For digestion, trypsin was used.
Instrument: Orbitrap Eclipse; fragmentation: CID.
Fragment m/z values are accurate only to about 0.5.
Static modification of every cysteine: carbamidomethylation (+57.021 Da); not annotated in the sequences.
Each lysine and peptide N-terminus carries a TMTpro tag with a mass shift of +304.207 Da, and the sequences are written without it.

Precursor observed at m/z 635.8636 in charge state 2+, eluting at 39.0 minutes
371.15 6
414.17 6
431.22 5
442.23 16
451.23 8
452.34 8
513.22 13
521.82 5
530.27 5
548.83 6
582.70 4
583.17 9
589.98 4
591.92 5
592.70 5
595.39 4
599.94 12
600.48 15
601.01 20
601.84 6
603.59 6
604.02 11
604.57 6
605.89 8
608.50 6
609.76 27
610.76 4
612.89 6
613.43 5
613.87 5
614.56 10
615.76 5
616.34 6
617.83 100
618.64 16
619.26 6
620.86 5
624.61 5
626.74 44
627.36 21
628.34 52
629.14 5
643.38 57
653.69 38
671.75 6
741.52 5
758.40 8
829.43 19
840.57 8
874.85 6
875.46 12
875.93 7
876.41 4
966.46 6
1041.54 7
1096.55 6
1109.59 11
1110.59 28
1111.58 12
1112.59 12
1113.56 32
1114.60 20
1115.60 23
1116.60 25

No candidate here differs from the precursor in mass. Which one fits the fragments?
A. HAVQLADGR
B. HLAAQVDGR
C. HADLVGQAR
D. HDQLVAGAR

C, namely HADLVGQAR.

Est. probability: 99%
Assignments:
| m/z | ion |
|---|---|
| 431.22 | y4 |
| 442.23 | b1 |
| 513.22 | b2 or y5-NH3 |
| 530.27 | y5 |
| 626.74 | precursor-H2O++ |
| 628.34 | b3 |
| 643.38 | y6 |
| 758.40 | y7 |
| 829.43 | y8 |
| 840.57 | b5 |
| 1096.55 | b8 |